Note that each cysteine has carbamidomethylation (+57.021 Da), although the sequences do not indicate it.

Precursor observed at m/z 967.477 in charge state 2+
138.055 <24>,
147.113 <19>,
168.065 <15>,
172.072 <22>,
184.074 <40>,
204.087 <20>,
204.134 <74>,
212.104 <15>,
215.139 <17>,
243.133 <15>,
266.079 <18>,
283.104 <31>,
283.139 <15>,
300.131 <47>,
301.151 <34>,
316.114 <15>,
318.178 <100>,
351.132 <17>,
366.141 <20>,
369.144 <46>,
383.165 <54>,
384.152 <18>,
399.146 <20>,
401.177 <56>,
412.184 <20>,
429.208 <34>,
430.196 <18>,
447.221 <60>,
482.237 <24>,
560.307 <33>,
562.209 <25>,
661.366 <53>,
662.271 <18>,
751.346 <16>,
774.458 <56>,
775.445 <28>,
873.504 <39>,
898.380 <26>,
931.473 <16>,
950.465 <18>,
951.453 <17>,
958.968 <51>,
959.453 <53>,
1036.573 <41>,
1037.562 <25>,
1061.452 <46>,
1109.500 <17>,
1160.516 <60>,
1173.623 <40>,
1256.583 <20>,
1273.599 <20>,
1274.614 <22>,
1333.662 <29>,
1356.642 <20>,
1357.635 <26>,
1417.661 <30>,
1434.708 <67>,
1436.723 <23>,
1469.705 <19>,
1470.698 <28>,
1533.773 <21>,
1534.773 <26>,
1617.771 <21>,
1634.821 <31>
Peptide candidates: {"NGQTVTCHYVLTLENGK": "very strong"}
Mods: only the fixed ones | Formula: C82H132N24O28S | Calculated monoisotopic mass: 1932.9364 Da | Backbone bonds with an ion: 15 of 16 | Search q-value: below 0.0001 | Measured neutral mass: 1932.939 Da | Residues whose order the peaks leave open: N1-G2
Fragment annotation: 318.178 (y3) | 204.134 (y2) | 1434.708 (y12) | 447.221 (y4) | 1160.516 (b10) | 401.177 (b4) | 383.165 (b4-H2O) | 958.968 (prec-NH3^2) | 300.131 (b3) | 1061.452 (b9) | 1036.573 (y9) | 1173.623 (y10) | 873.504 (y8) | 429.208 (y4-H2O) | 301.151 (y3-NH3) | 560.307 (y5) | 1634.821 (y14) | 283.104 (b3-NH3) | 1417.661 (y12-NH3) | 1333.662 (y11) | 1470.698 (b13-NH3) | 1534.773 (y13+i) | 898.380 (b8) | 1357.635 (b12-NH3) | 562.209 (TCHY internal) | 482.237 (b5-H2O) | 172.072 (b2) | 1533.773 (y13) | 1273.599 (b11) | 399.146 (TCH internal) | 1356.642 (b12-H2O) | 1256.583 (b11-NH3) | 147.113 (y1) | 1469.705 (b13-H2O) | 430.196 (y4-NH3) | 384.152 (b4-NH3) | 215.139 (LT internal) | 243.133 (LE internal)

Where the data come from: Proteins were cut into peptides with trypsin. Peptide fragmentation: HCD.